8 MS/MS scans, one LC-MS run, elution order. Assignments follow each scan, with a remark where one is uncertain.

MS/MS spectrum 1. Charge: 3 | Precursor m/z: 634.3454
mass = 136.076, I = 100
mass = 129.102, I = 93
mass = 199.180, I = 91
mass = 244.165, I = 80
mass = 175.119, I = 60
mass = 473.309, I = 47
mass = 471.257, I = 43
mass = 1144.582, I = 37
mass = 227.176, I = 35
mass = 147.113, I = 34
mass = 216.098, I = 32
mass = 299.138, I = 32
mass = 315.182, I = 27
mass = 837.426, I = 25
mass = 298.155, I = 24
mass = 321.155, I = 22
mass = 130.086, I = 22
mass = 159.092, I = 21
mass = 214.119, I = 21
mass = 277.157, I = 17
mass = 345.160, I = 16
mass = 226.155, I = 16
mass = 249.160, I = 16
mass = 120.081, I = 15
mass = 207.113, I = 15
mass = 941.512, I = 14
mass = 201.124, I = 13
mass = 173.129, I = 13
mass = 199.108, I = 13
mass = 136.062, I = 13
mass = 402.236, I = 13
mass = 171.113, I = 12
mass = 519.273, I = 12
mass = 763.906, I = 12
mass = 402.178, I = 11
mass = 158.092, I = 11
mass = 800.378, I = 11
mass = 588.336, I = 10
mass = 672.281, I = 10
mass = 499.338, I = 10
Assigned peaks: y1-H2O 129.102 | y1-NH3 130.086 | y1 147.113 | W immonium 159.092 | a2 199.180 | b2 227.176 | int SQW 402.178 | y7++ 402.236 | y4 473.309 | y5 588.336 | int PEDSKD 672.281 | y14++ 837.426 | y10 1144.582
Possible peptides:
#1 ILSQWKPEDSKDPTKK as its M+1 isotope 90%
Share of listed intensity explained: 40%

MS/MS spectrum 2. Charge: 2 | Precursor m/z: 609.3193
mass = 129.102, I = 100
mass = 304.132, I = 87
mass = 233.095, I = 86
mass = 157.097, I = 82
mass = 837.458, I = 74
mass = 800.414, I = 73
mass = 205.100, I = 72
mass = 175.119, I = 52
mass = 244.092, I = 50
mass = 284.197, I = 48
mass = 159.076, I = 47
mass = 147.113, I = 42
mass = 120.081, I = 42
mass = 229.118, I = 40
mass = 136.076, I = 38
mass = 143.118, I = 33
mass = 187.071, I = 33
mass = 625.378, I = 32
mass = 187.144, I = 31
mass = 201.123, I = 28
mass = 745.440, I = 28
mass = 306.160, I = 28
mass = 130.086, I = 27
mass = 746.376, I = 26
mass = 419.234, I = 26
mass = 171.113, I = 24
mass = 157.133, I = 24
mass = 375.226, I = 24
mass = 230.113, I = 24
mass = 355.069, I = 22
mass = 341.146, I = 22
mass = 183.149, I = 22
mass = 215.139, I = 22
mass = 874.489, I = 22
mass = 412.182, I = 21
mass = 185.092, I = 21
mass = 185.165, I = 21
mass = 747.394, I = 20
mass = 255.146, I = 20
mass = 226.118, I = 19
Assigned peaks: y1-H2O 129.102 | y1-NH3 130.086 | y1 147.113 | a2 205.100 | b2 233.095 | b3 304.132 | int PQD 341.146 | int PQDA 412.182 | y7 800.414
Possible peptides:
#1 TMAIPQDALEK as its M+1 isotope 70%

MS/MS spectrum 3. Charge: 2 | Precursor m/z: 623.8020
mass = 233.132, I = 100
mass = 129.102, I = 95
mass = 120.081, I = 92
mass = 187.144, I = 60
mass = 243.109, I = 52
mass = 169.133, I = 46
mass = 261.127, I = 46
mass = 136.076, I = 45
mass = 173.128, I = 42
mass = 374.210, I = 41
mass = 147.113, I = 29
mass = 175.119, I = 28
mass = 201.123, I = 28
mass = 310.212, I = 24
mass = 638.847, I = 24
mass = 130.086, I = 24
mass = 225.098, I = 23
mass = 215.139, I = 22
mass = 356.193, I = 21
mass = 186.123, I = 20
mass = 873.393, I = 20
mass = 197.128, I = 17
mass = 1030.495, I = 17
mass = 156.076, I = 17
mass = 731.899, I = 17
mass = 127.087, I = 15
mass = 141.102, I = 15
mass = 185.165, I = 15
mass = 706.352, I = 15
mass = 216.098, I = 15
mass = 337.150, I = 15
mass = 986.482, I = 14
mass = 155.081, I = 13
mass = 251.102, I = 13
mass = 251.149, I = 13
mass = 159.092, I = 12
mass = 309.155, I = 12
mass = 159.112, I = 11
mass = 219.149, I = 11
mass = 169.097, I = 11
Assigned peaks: b2-CH4SO 197.128 | y2-H2O 225.098 | a2 233.132 | y2 243.109 | b2 261.127 | b3-CH4SO 310.212 | y3 356.193 | b3 374.210 | y8 873.393 | y9 986.482
Possible peptides:
#1 M[Oxidation]LISSEDVLHS 65%

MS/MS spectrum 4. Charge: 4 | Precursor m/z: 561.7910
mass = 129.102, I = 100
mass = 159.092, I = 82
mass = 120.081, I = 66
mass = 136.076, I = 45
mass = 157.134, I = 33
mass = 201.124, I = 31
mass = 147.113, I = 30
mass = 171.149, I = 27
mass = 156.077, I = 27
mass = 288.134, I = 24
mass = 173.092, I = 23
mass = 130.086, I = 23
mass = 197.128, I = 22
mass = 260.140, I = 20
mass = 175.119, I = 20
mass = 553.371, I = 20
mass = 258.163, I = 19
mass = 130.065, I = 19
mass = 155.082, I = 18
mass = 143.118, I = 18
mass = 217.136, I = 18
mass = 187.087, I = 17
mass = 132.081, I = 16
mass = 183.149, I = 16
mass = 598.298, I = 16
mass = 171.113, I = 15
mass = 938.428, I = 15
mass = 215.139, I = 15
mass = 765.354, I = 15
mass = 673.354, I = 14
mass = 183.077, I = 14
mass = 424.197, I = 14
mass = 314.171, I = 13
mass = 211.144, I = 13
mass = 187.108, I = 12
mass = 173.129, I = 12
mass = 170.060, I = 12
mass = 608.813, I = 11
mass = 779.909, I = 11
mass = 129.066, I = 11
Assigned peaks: y1-H2O 129.102 | y1-NH3 130.086 | y1 147.113 | W immonium 159.092 | a2 173.092 | b2-H2O 183.077 | int VVD 314.171 | y12++ 608.813 | y6 673.354 | y15++ 779.909
Possible peptides:
#1 EATWVVDVKN[Deamidated]GKGSVLPNSDK 55%

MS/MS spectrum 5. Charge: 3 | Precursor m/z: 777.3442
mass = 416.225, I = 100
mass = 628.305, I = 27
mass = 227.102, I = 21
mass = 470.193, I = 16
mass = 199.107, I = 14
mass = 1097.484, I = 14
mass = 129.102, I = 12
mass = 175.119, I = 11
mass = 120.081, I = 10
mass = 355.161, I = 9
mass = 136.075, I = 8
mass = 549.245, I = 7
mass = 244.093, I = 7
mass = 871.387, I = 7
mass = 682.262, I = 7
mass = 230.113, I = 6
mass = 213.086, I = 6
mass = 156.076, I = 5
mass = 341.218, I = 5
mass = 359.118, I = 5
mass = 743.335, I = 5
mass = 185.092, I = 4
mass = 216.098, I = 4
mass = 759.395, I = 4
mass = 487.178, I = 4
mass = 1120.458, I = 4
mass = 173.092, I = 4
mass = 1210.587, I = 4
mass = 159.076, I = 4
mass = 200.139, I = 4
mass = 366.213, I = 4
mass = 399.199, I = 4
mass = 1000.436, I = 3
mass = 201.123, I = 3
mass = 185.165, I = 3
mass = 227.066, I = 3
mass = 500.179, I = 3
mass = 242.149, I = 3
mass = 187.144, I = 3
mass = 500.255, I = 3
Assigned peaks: F immonium 120.081 | y1 175.119 | int DP-CO 185.092 | int PE-CO 199.107 | int DP 213.086 | b2 216.098 | int PE 227.102 | int NE 244.093 | int PEQ 355.161 | int NED 359.118 | y4-NH3 399.199 | y4 416.225 | int QNED 487.178 | y10++ 549.245 | y6 628.305 | y7 743.335 | y8 871.387 | y9 1000.436 | y10 1097.484 | b10 1120.458
Possible peptides:
#1 TNN[Deamidated]GFVQNEDIPEQDPDPGSR 65%
#2 TNNGFVQN[Deamidated]EDIPEQDPDPGSR 15%

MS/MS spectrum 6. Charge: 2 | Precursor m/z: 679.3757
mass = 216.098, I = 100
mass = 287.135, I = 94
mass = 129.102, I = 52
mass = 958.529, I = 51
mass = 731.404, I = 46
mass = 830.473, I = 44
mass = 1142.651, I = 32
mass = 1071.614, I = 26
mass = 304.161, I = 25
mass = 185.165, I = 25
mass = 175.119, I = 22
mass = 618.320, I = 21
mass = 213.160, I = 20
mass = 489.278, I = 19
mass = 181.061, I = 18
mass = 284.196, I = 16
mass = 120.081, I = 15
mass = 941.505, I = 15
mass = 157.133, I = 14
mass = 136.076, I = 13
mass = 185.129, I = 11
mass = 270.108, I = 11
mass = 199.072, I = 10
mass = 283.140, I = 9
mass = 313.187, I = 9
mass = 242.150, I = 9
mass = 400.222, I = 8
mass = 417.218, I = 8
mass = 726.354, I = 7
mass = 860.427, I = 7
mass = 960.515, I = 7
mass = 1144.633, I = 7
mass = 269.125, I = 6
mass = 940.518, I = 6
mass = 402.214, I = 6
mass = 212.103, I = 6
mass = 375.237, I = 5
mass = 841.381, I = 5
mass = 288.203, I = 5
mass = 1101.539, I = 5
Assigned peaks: int AL-CO 157.133 | y1 175.119 | int AL 185.129 | int VL-CO 185.165 | b2-NH3 199.072 | int VL 213.160 | b2 216.098 | int LQ 242.150 | b3-H2O 269.125 | b3-NH3 270.108 | b3 287.135 | y2 288.203 | int QAL 313.187 | y3 375.237 | b4 400.222 | y4 489.278 | y5 618.320 | y6 731.404 | y7 830.473 | y8-H2O 940.518 | y8-NH3 941.505 | y8 958.529 | y9 1071.614 | y10 1142.651
Possible peptides:
#1 SQALQVLENSLR 99%
Share of listed intensity explained: 75%

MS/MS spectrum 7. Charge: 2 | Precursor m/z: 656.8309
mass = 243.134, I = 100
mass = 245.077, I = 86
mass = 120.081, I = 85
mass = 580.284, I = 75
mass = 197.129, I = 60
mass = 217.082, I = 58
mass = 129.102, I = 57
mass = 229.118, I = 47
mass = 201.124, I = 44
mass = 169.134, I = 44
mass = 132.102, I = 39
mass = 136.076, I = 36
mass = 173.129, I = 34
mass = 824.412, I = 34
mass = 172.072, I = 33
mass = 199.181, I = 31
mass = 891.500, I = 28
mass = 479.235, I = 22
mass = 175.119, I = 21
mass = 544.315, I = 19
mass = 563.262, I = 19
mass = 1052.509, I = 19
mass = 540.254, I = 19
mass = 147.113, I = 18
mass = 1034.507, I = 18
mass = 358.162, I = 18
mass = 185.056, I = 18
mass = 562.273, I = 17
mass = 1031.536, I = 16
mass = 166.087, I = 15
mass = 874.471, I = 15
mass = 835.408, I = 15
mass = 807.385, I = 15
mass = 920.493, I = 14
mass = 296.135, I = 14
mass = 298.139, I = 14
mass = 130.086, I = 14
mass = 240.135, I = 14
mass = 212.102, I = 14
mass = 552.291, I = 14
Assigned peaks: F immonium 120.081 | y1 132.102 | b2 172.072 | y2-H2O 243.134 | int GHT 296.135 | y3-H2O 358.162 | b5 479.235 | a6 552.291 | b6-H2O 562.273 | b6-NH3 563.262 | b6 580.284 | b8-NH3 807.385 | b8 824.412 | b10-H2O 1034.507 | b10 1052.509
Possible peptides:
#1 GNLGHTPFLDEL 99%
Share of listed intensity explained: 41%

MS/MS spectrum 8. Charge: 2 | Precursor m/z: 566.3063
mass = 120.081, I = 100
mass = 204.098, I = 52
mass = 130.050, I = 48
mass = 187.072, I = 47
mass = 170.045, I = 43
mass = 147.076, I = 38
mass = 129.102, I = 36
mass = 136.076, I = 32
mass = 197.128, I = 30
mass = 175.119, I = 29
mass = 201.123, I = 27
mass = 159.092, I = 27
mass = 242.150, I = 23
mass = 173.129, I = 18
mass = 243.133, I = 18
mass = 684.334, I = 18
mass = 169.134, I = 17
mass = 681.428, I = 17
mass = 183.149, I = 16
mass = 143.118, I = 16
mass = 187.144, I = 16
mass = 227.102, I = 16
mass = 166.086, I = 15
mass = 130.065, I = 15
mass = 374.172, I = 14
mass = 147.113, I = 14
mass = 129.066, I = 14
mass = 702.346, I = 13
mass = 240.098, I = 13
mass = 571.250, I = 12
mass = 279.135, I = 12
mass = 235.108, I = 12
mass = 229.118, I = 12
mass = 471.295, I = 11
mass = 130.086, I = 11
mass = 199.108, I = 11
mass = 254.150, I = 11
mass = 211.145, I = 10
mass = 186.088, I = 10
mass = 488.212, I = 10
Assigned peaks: F immonium 120.081 | y1-H2O 129.066 | y1-NH3 130.050 | y1 147.076 | a2 183.149 | y2-H2O 186.088 | y2-NH3 187.072 | y2 204.098 | b2 211.145 | int PEF 374.172 | int PEFN 488.212 | b6-H2O 684.334 | b6 702.346
Possible peptides:
#1 IPEFNTIIGQ 85%
Share of listed intensity explained: 43%

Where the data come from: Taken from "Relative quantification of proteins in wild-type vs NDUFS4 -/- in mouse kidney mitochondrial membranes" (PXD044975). The sample originates from Mus musculus. The enzyme used for digestion was trypsin. Fragment spectra were generated by HCD and measured on Q Exactive HF.